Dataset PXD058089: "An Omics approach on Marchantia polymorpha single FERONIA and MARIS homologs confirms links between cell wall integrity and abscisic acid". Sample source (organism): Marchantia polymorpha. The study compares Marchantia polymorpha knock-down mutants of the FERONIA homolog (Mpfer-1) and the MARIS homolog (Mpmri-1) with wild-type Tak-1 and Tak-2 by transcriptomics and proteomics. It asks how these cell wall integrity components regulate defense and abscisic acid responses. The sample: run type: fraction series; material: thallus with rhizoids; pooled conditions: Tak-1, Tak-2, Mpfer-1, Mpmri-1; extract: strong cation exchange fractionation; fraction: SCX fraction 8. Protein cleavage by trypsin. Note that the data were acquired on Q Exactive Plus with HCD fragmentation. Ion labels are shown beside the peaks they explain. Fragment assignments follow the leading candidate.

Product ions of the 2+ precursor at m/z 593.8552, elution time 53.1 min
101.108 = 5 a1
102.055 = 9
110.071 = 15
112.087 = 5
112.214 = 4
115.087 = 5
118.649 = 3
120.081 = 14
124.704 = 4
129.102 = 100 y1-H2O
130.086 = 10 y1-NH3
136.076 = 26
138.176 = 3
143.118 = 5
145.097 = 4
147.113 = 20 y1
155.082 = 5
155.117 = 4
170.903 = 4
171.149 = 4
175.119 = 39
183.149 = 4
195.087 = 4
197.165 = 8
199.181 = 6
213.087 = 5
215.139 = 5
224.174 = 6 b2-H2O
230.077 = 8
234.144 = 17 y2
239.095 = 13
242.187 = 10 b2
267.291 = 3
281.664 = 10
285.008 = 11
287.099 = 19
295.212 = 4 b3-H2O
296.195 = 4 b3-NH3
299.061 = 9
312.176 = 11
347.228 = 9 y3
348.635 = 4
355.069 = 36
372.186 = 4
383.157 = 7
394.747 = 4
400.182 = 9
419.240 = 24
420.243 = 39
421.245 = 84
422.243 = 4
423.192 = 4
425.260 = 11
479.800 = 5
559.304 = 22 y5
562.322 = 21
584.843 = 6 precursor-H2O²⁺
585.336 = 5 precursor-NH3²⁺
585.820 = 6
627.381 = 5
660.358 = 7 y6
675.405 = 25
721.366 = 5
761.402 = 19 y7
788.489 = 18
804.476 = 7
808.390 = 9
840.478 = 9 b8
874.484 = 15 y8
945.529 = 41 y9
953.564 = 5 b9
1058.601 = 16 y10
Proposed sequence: KLALTTPDISK [99%]
Chemical formula: C53H95N13O17 | Calculated monoisotopic mass: 1185.6969 Da | Precursor error: -0.9 ppm | Explained intensity: 35% | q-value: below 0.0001 | Neutral mass: 1185.696 Da | Stretches of unproven order: P7-D8
Probable second peptide in the scan: DNGLLLHIHR [z=2] - 175.12: y1; 230.08: b2; 287.10: b3; 312.18: y2; 400.18: b4; 425.26: y3; 562.32: y4; 675.41: y5; 788.49: y6